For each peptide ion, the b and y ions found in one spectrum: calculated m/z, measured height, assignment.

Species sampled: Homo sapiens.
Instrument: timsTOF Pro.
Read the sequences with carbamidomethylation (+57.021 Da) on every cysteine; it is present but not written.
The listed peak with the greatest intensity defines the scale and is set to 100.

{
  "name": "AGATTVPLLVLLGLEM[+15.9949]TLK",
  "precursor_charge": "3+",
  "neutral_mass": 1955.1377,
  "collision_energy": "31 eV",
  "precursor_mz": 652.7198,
  "mz": [501.267, 508.280, 598.320, 637.323, 711.404, 728.446, 807.428, 824.488, 920.512, 923.556, 1033.596, 1036.640, 1132.665],
  "ab": [56, 100, 76, 58, 58, 79, 38, 45, 71, 36, 57, 32, 20],
  "label": ["b6", "y4", "b7", "y5", "b8", "y13(2+)", "y7", "b9", "y8", "b10", "y9", "b11", "y10"]
}

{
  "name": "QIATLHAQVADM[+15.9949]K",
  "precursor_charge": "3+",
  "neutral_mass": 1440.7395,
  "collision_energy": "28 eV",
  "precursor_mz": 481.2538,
  "mz": [290.144, 294.148, 389.692, 409.175, 414.235, 458.221, 480.212, 514.763, 517.293, 565.287, 579.281, 600.806, 648.324, 657.348, 707.339, 735.415, 778.376, 863.473, 915.435, 1028.519],
  "ab": [10, 72, 59, 40, 68, 100, 45, 49, 72, 64, 46, 88, 68, 67, 39, 26, 57, 40, 32, 25],
  "label": ["y5(2+)", "y2", "y7(2+)", "y3", "b4", "y8(2+)", "y4", "y9(2+)", "b10(2+)", "y10(2+)", "y5", "y11(2+)", "b12(2+)", "y12(2+)", "y6", "b7", "y7", "b8", "y8", "y9"]
}

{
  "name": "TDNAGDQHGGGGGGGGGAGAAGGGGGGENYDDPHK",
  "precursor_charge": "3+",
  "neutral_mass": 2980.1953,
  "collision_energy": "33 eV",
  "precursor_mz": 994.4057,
  "mz": [381.224, 459.183, 496.251, 566.239, 574.210, 611.278, 623.260, 676.764, 712.283, 715.800, 776.312, 779.829, 811.831, 839.328, 840.341, 868.852, 1047.416, 1074.449, 1238.478, 1300.996, 1302.535, 1359.556, 1480.580],
  "ab": [57, 78, 48, 32, 48, 34, 43, 48, 74, 65, 30, 42, 58, 59, 35, 47, 100, 39, 24, 42, 19, 37, 30],
  "label": ["y3", "b5", "y4", "y10(2+)", "b6", "y5", "y12(2+)", "b17(2+)", "b18(2+)", "y15(2+)", "b20(2+)", "y17(2+)", "b21(2+)", "b8", "b22(2+)", "b23(2+)", "b28(2+)", "y9", "b15", "b32(2+)", "y13", "y14", "b19"]
}

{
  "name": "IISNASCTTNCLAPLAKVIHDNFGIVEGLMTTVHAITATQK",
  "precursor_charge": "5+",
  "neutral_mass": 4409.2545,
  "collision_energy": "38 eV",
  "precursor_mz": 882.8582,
  "mz": [227.175, 314.207, 428.250, 435.246, 499.287, 548.304, 585.828, 661.388, 707.890, 732.425, 800.922, 850.456, 869.484, 935.509, 957.992, 968.552, 1170.648, 1192.107, 1222.519, 1301.688, 1335.603, 1356.186],
  "ab": [84, 88, 85, 64, 19, 51, 67, 81, 88, 47, 76, 75, 49, 64, 100, 44, 53, 53, 20, 45, 18, 47],
  "label": ["b2", "b3", "b4", "y8(2+)", "b5", "y5", "y11(2+)", "y6", "y13(2+)", "y7", "y15(2+)", "y16(2+)", "y8", "y18(2+)", "b18(2+)", "y9", "y11", "y22(2+)", "b11", "y12", "b12", "b25(2+)"]
}

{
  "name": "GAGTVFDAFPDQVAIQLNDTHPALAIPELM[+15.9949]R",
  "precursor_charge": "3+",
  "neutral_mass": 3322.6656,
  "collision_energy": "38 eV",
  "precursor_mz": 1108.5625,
  "mz": [386.203, 533.272, 632.348, 648.299, 661.334, 682.871, 719.336, 774.418, 866.404, 917.978, 963.457, 1010.038, 1099.529, 1123.602, 1229.642, 1240.116, 1305.611, 1376.648, 1469.742],
  "ab": [70, 31, 50, 69, 69, 91, 72, 99, 100, 49, 60, 55, 41, 61, 68, 58, 59, 32, 29],
  "label": ["b5", "b6", "y11(2+)", "b7", "y5", "y12(2+)", "b8", "y6", "b9", "y16(2+)", "b10", "y18(2+)", "b21(2+)", "y20(2+)", "y22(2+)", "b24(2+)", "b13", "b14", "y26(2+)"]
}

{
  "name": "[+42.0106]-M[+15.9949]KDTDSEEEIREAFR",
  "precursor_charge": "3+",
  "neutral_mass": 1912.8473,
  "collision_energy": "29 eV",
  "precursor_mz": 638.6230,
  "mz": [318.148, 393.224, 396.230, 433.166, 433.175, 460.751, 534.223, 589.794, 633.310, 649.250, 690.823, 696.801, 741.347, 798.860],
  "ab": [63, 28, 57, 61, 34, 56, 84, 73, 37, 47, 100, 68, 62, 78],
  "label": ["b2", "y3", "y6(2+)", "b7(2+)", "b3", "y7(2+)", "b4", "y9(2+)", "y10(2+)", "b5", "y11(2+)", "b11(2+)", "y12(2+)", "y13(2+)"]
}

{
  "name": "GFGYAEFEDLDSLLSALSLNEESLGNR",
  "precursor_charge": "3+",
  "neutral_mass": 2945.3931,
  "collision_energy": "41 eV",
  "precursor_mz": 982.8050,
  "mz": [346.183, 459.267, 496.219, 546.299, 559.775, 625.262, 675.342, 751.894, 804.385, 918.428, 1031.512, 1118.544, 1302.665, 1389.697],
  "ab": [59, 67, 80, 43, 32, 30, 41, 100, 44, 69, 39, 35, 39, 18],
  "label": ["y3", "y4", "b5", "y5", "y10(2+)", "b6", "y6", "y14(2+)", "y7", "y8", "y9", "y10", "y12", "y13"]
}

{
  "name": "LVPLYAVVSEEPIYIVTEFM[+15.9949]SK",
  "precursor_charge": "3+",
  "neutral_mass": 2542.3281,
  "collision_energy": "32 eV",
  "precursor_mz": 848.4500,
  "mz": [485.749, 528.249, 657.291, 657.397, 672.349, 758.339, 857.407, 970.491, 1133.555, 1200.651, 1246.639],
  "ab": [100, 22, 78, 84, 92, 75, 38, 45, 17, 51, 50],
  "label": ["y8(2+)", "y4", "y5", "b6", "y11(2+)", "y6", "y7", "y8", "y9", "b11", "y10"]
}

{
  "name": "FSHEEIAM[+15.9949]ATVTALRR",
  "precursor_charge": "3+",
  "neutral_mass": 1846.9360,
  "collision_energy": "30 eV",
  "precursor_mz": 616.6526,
  "mz": [308.698, 358.232, 372.167, 372.172, 444.275, 444.304, 481.208, 501.209, 515.341, 516.726, 517.792, 553.311, 609.853, 616.389, 616.784, 630.252, 667.308, 674.374, 715.457, 738.896, 743.336, 807.425, 814.373, 816.505, 837.419, 850.941, 887.542, 961.408, 1133.493],
  "ab": [52, 55, 99, 64, 75, 38, 86, 38, 69, 46, 34, 69, 100, 48, 73, 62, 5, 64, 38, 54, 25, 50, 95, 62, 50, 48, 82, 32, 11],
  "label": ["y5(2+)", "y6(2+)", "b3", "b6(2+)", "y8(2+)", "y3", "b8(2+)", "b4", "y4", "b9(2+)", "y9(2+)", "y10(2+)", "y11(2+)", "y5", "b11(2+)", "b5", "b12(2+)", "y12(2+)", "y6", "y13(2+)", "b6", "y14(2+)", "b7", "y7", "b15(2+)", "y15(2+)", "y8", "b8", "b10"]
}